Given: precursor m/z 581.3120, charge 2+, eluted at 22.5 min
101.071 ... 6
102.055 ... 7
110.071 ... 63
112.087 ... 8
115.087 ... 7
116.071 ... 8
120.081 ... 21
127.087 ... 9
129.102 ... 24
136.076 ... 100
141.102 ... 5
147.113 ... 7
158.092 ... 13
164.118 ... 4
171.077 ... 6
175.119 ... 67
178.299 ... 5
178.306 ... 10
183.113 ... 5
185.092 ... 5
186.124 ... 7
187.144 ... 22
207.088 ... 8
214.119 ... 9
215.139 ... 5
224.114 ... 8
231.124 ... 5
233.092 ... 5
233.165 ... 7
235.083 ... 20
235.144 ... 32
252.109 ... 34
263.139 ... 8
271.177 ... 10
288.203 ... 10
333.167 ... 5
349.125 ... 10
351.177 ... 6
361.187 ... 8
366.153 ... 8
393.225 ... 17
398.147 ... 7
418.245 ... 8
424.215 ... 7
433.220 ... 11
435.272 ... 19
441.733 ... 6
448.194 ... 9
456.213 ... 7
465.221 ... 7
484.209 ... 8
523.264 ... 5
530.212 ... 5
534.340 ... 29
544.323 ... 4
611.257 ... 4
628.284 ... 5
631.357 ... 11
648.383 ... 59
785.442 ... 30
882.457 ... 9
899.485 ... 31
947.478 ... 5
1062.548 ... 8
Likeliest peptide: VYNHNVFLR [50%] / VYNHNVFIR [50%]
Precursor neutral mass: 1160.609 Da
Peaks accounted for for the first candidate: 110.071 immonium H, 112.087 immonium R-NH3, 120.081 immonium F, 136.076 immonium Y, 158.092 y1-NH3, 175.119 y1, 186.124 int(NV-CO), 214.119 int(NV), 224.114 int(NH-CO), 235.144 a2, 252.109 int(NH), 263.139 b2, 271.177 y2-NH3, 288.203 y2, 351.177 int(HNV), 361.187 int(NVF), 366.153 int(NHN), 393.225 y6(2+), 418.245 y3-NH3, 435.272 y3, 441.733 y7-NH3(2+), 465.221 int(NHNV), 523.264 y8-NH3(2+), 534.340 y4, 611.257 b5-NH3, 628.284 b5, 631.357 y5-NH3, 648.383 y5, 785.442 y6, 882.457 y7-NH3, 899.485 y7, 1062.548 y8

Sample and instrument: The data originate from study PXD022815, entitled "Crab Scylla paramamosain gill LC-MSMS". Sampled organism(s): Scylla paramamosain. enzyme=trypsin. Spectra from Orbitrap Fusion Lumos, fragmentation method HCD.